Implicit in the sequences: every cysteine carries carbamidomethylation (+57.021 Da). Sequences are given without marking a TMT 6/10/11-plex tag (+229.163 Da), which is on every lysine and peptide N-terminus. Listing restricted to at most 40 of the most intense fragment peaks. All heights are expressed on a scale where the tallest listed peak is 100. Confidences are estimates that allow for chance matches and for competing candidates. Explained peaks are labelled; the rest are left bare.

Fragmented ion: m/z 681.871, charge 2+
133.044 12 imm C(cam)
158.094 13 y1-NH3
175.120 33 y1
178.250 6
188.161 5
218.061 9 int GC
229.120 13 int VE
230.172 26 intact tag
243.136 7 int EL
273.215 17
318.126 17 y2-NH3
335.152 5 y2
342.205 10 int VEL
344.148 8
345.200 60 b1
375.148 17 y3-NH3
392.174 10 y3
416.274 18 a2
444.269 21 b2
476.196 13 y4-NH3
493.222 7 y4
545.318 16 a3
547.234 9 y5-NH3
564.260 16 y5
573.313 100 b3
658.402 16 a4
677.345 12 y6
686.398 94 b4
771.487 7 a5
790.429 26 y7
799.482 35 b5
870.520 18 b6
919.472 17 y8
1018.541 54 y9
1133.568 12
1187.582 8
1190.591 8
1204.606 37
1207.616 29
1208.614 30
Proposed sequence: DVELIATGCR - near certain
PTMs: only the fixed ones | Formula: C54[13C]4H100N15[15N]O19S | Share of listed intensity explained: 82% | Backbone bonds with an ion: 9 of 9 | Precursor neutral mass: 1361.727 Da

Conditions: organism=Desulfitobacterium hafniense DCB-2. Sample conditions: strain: DCB-2; material: cells; extract: OFF-Gel peptide fraction; fraction: 01. The proteins underwent trypsin digestion. The spectra come from Orbitrap Fusion Lumos, and fragmentation was by HCD.